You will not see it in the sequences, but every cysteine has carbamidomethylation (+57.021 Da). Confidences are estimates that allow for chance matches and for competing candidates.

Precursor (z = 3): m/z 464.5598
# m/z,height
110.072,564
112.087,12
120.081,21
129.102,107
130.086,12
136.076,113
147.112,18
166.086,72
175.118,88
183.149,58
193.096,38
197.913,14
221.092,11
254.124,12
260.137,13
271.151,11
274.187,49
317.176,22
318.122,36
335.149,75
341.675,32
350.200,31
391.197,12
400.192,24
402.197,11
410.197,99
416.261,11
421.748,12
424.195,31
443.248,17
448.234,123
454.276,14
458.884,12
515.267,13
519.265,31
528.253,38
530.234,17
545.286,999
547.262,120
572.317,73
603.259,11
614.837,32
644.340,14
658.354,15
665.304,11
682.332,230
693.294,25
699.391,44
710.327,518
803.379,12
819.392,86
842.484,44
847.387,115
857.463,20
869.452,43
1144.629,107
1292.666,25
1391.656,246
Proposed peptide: NREFYHPICR 99%
Formula: C61H90N20O16S | Calculated monoisotopic mass: 1390.6564 Da | Precursor mass error: +0.8 ppm | Bonds covered: 8 of 9 | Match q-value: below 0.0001 | Species: Sordaria macrospora | Residues the ladder does not order: N1-R2
Matched peaks:
175.118,y1 +R
335.149,y2 +C
448.234,y3 +I
545.286,y4 +P
341.675,y5++ +H
271.151,b2 +NR
400.192,b3 +E
547.262,b4 +F
710.327,b5 +Y
847.387,b6 +H
424.195,b6++
318.122,y2-NH3
528.253,y4-NH3
254.124,b2-NH3
530.234,b4-NH3
693.294,b5-NH3
519.265,a4
682.332,a5
819.392,a6
458.884,p-NH3+++
1391.656,p
110.072,imm H
112.087,imm R-NH3
120.081,imm F
136.076,imm Y

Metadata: Sample source (organism): Sordaria macrospora. Sample details: strain: R19027 (wild type); genotype: wild type; genome: PRJNA391581; material: mycelium; time: 7 days; medium: BMM liquid medium; method: trypsin digestion, pH 8. The enzyme used for digestion was trypsin.